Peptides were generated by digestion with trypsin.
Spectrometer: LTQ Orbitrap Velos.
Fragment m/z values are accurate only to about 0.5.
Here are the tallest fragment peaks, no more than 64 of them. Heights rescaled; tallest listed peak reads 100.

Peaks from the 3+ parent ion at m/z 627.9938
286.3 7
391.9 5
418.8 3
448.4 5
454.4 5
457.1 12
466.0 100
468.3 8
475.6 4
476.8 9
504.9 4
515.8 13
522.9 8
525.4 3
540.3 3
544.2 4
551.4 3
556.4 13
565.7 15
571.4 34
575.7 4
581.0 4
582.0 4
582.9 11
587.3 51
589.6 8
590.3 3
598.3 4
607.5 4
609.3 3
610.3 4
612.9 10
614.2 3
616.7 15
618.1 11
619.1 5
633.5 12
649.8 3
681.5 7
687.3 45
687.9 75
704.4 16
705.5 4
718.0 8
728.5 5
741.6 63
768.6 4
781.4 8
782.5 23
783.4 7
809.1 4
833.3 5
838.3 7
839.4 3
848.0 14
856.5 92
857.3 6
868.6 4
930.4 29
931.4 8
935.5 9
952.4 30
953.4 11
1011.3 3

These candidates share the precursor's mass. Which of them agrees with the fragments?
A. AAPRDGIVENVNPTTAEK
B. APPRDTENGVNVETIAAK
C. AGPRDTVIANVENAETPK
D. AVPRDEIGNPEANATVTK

D: AVPRDEIGNPEANATVTK. Tally of matched b and y ions: 7 for A, 4 for B, 3 for C and 19 for D.

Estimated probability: 0.99
Marked peaks: 466.0 (y(9) 2+); 476.8 (b(9) 2+); 522.9 (y(10) 2+); 525.4 (b(10) 2+); 551.4 (y(11) 2+); 571.4 (y(16) 3+); 589.6 (b(11) 2+); 633.5 (y(6)); 687.3 (y(7)-NH3); 704.4 (y(7)); 705.5 (y(7) isotope); 718.0 (b(14) 2+); 768.6 (b(15) 2+); 781.4 (b(7)); 833.3 (y(8)); 838.3 (b(8)); 839.4 (b(8) isotope); 856.5 (y(16) 2+); 868.6 (b(17) 2+); 930.4 (y(9)); 931.4 (y(9) isotope); 952.4 (b(9)); 953.4 (b(9) isotope)